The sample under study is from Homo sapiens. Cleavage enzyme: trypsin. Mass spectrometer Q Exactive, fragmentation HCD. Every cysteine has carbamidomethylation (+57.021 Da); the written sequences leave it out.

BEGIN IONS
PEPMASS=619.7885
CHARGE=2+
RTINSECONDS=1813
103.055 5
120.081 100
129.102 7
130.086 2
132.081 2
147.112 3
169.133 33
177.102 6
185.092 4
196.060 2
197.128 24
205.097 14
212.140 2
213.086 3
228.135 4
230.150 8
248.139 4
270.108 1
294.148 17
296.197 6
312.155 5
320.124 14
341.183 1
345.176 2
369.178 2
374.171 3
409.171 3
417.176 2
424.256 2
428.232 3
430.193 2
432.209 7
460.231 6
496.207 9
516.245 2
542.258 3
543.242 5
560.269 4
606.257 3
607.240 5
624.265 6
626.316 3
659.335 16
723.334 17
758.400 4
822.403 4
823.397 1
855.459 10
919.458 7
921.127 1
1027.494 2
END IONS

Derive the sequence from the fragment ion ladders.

For precursor m/z 619.7885 and charge 2+: neutral mass 1237.562 Da.

y-ion ladder, read starting at the C-terminus, from H2O plus a proton (19.018):
y1 147.112: +128.094 = K
y2 294.148: +147.036 = M(+15.99)
y3 409.171: +115.023 = D
y4 496.207: +87.036 = S
y5 624.265: +128.058 = Q
y6 723.334: +99.069 = V
y7 822.403: +99.069 = V
y8 919.458: +97.055 = P
Subtracting the last y ion from MH+: 319.11 = unidentified residues

The b ladder begins at 1.007 (a proton) and is read from the N-terminus:
b2 205.097: +204.090 = a gap that may be F + G (this step gives no order)
b3 320.124: +115.027 = D
b4 417.176: +97.052 = P
b5 516.245: +99.069 = V

Partial sequence: [gap 204.090]DPVVQSDM[Oxidation]K.

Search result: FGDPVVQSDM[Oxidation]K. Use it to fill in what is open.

204.090 Da is FG, whose residues add up to 204.090.
The whole peptide comes to 1237.565 Da, against 1237.562 measured.

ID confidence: 0.99
Peak identities: imm(F) at 120.081, y1-H2O at 129.102, y1-NH3 at 130.086, y1 at 147.112, PV-CO internal at 169.133, a2 at 177.102, DP-CO internal at 185.092, PV internal at 197.128, b2 at 205.097, DP internal at 213.086, VQ internal at 228.135, y2-CH4SO at 230.150, GDP internal at 270.108, y2 at 294.148, PVV internal at 296.197, DPV internal at 312.155, b3 at 320.124, y3-CH4SO at 345.176, GDPV internal at 369.178, y3 at 409.171, b4 at 417.176, PVVQ internal at 424.256, y8-CH4SO(2+) at 428.232, VQSD internal at 430.193, y4-CH4SO at 432.209, y8(2+) at 460.231, y4 at 496.207, b5 at 516.245, y5-CH4SO at 560.269, y5-H2O at 606.257, y5-NH3 at 607.240, y5 at 624.265, PVVQSD internal at 626.316, y6-CH4SO at 659.335, y6 at 723.334, y7-CH4SO at 758.400, y7 at 822.403, y8-CH4SO at 855.459, y8 at 919.458